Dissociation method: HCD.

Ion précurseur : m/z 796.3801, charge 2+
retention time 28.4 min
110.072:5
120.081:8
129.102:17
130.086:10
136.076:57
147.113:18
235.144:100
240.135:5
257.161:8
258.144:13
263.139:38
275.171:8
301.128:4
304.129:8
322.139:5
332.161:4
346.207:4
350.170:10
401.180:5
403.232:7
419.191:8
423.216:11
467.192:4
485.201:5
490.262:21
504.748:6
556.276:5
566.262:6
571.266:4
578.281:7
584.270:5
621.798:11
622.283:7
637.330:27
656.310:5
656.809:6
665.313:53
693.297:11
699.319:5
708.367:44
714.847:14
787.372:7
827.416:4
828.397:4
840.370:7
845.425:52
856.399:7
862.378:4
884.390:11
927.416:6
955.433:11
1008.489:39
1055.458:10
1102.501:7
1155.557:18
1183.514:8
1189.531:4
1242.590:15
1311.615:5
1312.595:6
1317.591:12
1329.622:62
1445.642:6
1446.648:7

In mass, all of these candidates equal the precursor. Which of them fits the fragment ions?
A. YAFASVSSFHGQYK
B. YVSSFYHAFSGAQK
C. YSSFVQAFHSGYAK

Option B: YVSSFYHAFSGAQK.

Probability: 0.99
Annotation:
mz,ion
110.072,immonium H
120.081,immonium F
129.102,y1-H2O
130.086,y1-NH3
136.076,immonium Y
147.113,y1
235.144,a2
257.161,y2-H2O
258.144,y2-NH3
263.139,b2
275.171,y2
301.128,int(YH)
304.129,int(SSF-H2O)
322.139,int(SSF)
332.161,b3-H2O
346.207,y3
350.170,b3
403.232,y4
419.191,b4-H2O
423.216,y8++
485.201,int(SSFY)
490.262,y5
504.748,y9++
556.276,a5
566.262,b5-H2O
578.281,y10++
584.270,b5
621.798,y11++
637.330,y6
656.310,y12-H2O++
656.809,y12-H2O++ isotope
665.313,y12++
708.367,y7
714.847,y13++
787.372,parent-H2O++
827.416,y8-H2O
828.397,y8-NH3
845.425,y8
856.399,a7
884.390,b7
955.433,b8
1008.489,y9
1102.501,b9
1155.557,y10
1189.531,b10
1242.590,y11
1311.615,y12-H2O
1312.595,y12-NH3
1317.591,b12
1329.622,y12
1445.642,b13
1446.648,b13 isotope